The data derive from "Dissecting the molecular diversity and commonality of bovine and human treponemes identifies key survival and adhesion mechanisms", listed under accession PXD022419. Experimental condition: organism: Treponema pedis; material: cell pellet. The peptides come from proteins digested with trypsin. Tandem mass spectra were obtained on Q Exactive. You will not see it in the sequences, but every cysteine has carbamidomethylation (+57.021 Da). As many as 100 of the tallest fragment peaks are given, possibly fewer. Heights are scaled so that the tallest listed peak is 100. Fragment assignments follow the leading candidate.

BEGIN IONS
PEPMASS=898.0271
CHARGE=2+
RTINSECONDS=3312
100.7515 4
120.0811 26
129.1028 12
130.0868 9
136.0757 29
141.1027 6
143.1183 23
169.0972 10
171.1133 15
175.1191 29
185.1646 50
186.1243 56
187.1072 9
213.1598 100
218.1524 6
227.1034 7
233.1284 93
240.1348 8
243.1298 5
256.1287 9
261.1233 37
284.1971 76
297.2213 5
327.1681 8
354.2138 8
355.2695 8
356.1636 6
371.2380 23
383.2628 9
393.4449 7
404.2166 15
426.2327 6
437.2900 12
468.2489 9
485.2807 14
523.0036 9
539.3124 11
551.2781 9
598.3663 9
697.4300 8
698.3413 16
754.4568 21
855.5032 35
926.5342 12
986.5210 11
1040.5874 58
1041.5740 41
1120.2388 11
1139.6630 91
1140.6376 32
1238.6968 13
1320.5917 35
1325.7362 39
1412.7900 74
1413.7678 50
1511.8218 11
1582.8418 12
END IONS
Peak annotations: 143.1183 is int. VA-CO | 169.0972 is int. VS-H2O | 171.1133 is int. VA | 175.1191 is y1 | 185.1646 is a2 | 187.1072 is int. VS | 213.1598 is b2 | 284.1971 is b3 | 354.2138 is y3-NH3 | 355.2695 is a4 | 371.2380 is y3 | 383.2628 is b4 | 468.2489 is y4-NH3 | 485.2807 is y4 | 539.3124 is b6-H2O | 598.3663 is y5 | 697.4300 is y6 | 754.4568 is y7 | 855.5032 is y8 | 926.5342 is y9 | 1040.5874 is y10 | 1041.5740 is b11 | 1139.6630 is y11 | 1238.6968 is y12 | 1325.7362 is y13 | 1412.7900 is y14
Top candidate: IVAVSSVVNATGVINPVR
Reliability: 99%
Precursor error: +1.8 ppm | Measured neutral mass: 1794.040 Da